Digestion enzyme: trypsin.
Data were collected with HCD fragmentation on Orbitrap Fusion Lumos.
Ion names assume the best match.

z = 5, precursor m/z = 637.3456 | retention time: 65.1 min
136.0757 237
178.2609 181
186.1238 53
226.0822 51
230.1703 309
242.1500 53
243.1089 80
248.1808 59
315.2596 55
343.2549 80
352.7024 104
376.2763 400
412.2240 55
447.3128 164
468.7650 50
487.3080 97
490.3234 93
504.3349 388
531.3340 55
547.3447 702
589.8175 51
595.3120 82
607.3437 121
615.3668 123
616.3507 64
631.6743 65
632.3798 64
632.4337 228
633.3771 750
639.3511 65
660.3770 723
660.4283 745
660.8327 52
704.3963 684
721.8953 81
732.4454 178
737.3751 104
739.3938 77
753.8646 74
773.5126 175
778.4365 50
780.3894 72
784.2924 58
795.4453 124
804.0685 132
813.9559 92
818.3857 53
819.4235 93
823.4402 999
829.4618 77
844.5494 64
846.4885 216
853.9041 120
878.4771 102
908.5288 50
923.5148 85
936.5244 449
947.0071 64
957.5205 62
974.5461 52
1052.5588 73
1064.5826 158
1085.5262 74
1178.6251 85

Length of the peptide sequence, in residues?
22 amino acid residues.

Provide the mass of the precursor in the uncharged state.
The calculation (m/z − 1.00728) × 5 returns 3181.692 Da.

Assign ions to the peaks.
tag ion 230.1703 | a1 315.2596 | b1 343.2549 | y4^2+ 352.7024 | y1 376.2763 | y2 447.3128 | b2 490.3234 | b3 547.3447 | y3 607.3437 | y12^3+ 631.6743 | a4 632.4337 | b4 660.4283 | y4 704.3963 | y8^2+ 721.8953 | y15^3+ 737.3751 | int. K[TMT6plex]HED 739.3938 | b5 773.5126 | y9^2+ 778.4365 | y16^3+ 780.3894 | y17^3+ 804.0685 | y10^2+ 813.9559 | y5 819.4235 | b6 844.5494 | y11^2+ 878.4771 | y12^2+ 947.0071 | y7 1085.5262

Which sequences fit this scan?
[TMT6plex]-IFGIIAEGEMHEAIK[TMT6plex]HEDPC[Carbamidomethyl]AK[TMT6plex], 99%

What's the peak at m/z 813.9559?
What appears at m/z 813.9559 is y10^2+, namely the last 10 residues (AIKHEDPCAK), charge 2+.

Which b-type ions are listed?
b1, b2, b3, b4, b5 and b6.